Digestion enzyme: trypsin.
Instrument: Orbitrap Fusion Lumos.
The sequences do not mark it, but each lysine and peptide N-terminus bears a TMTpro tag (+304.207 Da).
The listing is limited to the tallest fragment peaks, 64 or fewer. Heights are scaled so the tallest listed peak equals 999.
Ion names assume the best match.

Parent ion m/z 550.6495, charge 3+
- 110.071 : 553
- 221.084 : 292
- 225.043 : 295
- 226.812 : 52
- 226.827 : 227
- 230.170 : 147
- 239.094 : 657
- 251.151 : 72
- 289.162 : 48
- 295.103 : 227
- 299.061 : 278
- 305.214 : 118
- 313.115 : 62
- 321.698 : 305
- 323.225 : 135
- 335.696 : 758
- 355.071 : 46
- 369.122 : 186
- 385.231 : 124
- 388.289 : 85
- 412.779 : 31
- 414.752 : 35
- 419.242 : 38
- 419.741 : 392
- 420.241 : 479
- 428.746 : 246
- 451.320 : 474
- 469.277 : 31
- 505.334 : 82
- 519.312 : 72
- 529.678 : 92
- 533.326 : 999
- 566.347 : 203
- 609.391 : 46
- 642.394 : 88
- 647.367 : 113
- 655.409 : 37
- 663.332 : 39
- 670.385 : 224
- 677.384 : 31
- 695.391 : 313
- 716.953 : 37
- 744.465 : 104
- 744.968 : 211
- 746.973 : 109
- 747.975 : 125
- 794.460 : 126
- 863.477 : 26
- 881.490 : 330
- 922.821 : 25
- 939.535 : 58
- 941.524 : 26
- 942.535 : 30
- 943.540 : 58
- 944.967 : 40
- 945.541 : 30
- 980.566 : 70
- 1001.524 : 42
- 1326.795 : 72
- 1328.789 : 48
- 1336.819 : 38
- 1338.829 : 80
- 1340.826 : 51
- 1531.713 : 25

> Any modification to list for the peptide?
None.

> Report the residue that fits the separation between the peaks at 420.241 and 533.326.
Taking the difference yields 113.085, in agreement with leucine or isoleucine (L/I), residue mass 113.084.

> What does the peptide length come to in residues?
Number of residues: 9.

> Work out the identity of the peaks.
451.320 y1 +K
566.347 y2 +D
695.391 y3 +E
794.460 y4 +V
881.490 y5 +S
980.566 y6 +V
420.241 b1 +D
533.326 b2 +L
670.385 b3 +H
335.696 b3^2
385.231 b4^2 +V
428.746 b5^2 +S
677.384 y3-H2O
863.477 y5-H2O
419.741 b5-H2O^2
469.277 b6-H2O^2
505.334 a2
642.394 a3
251.151 LH internal
110.071 imm H
305.214 whole tag

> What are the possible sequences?
DLHVSVEDK (99%)

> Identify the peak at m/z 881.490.
Identity of m/z 881.490: y5 - the last 5 residues (SVEDK), charge 1+.